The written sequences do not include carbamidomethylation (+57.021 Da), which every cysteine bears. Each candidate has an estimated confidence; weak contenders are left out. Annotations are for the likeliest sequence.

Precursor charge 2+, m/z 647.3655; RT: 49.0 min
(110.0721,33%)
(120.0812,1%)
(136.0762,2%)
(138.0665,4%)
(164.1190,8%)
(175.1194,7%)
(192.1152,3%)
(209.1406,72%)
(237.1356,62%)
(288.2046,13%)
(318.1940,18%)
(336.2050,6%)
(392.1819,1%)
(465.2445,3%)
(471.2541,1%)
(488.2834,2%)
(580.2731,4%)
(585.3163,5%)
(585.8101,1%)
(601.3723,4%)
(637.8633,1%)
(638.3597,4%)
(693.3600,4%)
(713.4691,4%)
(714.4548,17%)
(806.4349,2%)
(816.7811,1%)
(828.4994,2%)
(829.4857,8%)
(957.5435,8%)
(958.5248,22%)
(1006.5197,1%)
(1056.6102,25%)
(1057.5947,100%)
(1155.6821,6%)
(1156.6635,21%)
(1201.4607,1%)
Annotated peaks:
* 1057.5947 = y9
* 209.1406 = a2
* 237.1356 = b2
* 110.0721 = immonium H
* 958.5248 = y8
* 1156.6635 = y10
* 318.1940 = b3-H2O
* 714.4548 = y6
* 288.2046 = y2
* 829.4857 = y7
* 175.1194 = y1
* 336.2050 = b3
* 580.2731 = b5
* 638.3597 = p-H2O 2+
* 601.3723 = y5
* 693.3600 = b6
* 465.2445 = b4
* 488.2834 = y4
* 471.2541 = y4-NH3
* 1006.5197 = b9
Possible peptides:
* HVVEDLIAQ(deam)IR 99%
Modified residues: deamidation on Q9
Calculated monoisotopic mass: 1292.7089 Da
Bonds covered: 9 of 10
Residues the ladder does not order: A8-Q9

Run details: Sample from Homo sapiens. For digestion, trypsin was used. Note that fragmentation was by HCD.